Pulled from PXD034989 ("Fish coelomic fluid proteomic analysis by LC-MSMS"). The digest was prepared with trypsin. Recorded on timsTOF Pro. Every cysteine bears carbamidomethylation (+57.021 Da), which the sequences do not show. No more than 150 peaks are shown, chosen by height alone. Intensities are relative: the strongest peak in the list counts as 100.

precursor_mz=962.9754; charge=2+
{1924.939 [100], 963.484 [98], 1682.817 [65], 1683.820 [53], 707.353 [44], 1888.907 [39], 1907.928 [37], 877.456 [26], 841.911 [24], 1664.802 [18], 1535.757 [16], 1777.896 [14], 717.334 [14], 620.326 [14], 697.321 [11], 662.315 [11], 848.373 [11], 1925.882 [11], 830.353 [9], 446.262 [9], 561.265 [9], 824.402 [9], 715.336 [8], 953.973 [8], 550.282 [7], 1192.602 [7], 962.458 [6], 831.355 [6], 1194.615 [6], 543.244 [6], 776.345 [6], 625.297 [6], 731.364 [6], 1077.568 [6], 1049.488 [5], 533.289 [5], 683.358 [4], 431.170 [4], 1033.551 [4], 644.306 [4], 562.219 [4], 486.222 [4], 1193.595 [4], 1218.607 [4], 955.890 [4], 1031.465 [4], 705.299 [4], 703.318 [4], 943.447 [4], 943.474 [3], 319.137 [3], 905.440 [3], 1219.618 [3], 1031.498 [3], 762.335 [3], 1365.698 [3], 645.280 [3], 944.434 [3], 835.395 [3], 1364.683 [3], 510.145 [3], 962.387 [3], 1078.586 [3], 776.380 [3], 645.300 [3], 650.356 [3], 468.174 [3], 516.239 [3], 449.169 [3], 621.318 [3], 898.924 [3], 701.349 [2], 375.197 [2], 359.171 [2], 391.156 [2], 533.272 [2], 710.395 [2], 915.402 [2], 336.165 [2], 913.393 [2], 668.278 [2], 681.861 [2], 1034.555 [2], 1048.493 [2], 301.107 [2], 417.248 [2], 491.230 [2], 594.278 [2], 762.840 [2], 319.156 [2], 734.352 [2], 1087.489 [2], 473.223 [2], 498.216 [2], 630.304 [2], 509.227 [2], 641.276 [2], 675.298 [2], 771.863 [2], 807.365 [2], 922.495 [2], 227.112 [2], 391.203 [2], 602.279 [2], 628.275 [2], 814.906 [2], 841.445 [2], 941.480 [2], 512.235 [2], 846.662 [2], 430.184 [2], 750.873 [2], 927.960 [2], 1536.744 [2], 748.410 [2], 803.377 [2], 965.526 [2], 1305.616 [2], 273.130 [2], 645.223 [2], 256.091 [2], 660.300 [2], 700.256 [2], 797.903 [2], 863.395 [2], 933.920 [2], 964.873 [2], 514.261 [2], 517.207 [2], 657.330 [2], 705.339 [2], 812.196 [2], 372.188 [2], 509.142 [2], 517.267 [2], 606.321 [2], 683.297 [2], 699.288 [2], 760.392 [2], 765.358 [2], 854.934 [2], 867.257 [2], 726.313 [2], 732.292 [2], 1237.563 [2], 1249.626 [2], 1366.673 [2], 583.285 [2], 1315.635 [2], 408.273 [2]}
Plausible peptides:
1) EIFGNTADLSGISSSEGLK, probability 99%
Elemental formula: C82H133N21O32
Error: -3.3 ppm
Bond coverage: 11 of 18
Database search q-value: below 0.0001
Neutral mass: 1923.936 Da
Residues the ladder does not order: E1-I2, G4-N5, L9-S10, G11-I12, E16-K19
Peak annotations: 446.262 [y4]; 533.289 [y5]; 620.326 [y6]; 707.353 [y7]; 877.456 [y9]; 1077.568 [y11]; 1192.602 [y12]; 1364.683 [y14]; 1535.757 [y16]; 1682.817 [y17]; 841.911 [y17(2+)]; 561.265 [b5]; 662.315 [b6]; 848.373 [b8]; 1048.493 [b10]; 1218.607 [b12]; 1305.616 [b13]; 731.364 [y15-NH3(2+)]; 1664.802 [y17-H2O]; 1777.896 [y18-H2O]; 372.188 [b3-H2O]; 543.244 [b5-H2O]; 644.306 [b6-H2O]; 645.280 [b6-NH3]; 715.336 [b7-H2O]; 830.353 [b8-H2O]; 943.447 [b9-H2O]; 944.434 [b9-NH3]; 1031.465 [b10-NH3]; 1087.489 [b11-H2O]; 533.272 [a5]; 953.973 [precursor-H2O(2+)]; 1924.939 [precursor]; 319.137 [internal FGN]; 831.355 [b8-H2O M+1]; 1193.595 [y12 M+1]; 1219.618 [b12 M+1]; 1365.698 [y14 M+1]; 1683.820 [y17 M+1]
Probable second peptide in the scan: EVSDMLSEGDIVVSASASK [z=2] - 550.282 [y6]; 562.219 [b5]; 675.298 [b6]; 762.335 [b7]; 1033.551 [y11]; 1249.626 [y13]